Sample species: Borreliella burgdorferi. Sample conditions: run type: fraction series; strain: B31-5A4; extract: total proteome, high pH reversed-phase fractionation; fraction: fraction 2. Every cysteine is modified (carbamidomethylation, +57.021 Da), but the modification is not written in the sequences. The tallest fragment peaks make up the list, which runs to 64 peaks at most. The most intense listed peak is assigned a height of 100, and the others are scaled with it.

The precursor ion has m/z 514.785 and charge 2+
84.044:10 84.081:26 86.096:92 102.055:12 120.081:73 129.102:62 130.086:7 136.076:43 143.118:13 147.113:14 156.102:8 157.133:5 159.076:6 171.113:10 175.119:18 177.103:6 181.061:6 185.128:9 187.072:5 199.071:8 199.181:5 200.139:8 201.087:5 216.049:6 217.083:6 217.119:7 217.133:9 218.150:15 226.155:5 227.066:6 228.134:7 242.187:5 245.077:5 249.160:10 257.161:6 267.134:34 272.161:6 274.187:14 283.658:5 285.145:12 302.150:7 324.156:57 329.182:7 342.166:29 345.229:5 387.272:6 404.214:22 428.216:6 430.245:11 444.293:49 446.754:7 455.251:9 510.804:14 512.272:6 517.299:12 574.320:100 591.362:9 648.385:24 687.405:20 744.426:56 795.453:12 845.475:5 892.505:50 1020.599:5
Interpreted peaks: 86.096: imm(L/I), 129.102: y1-H2O, 324.156: b3-H2O, 744.426: y7, 267.134: b2-H2O, 342.166: b3, 84.081: imm(K-NH3), 687.405: y6, 147.113: y1, 102.055: imm(E), 285.145: b2, 84.044: imm(E-H2O), 156.102: b1, 130.086: y1-NH3
Candidates, best first:
- (+42.01)-IEGSPIKDK (99%)
PTMs: acetylation on the N-terminus; Formula: C45H77N11O16; Monoisotopic mass: 1027.5550 Da; Matched intensity: 39%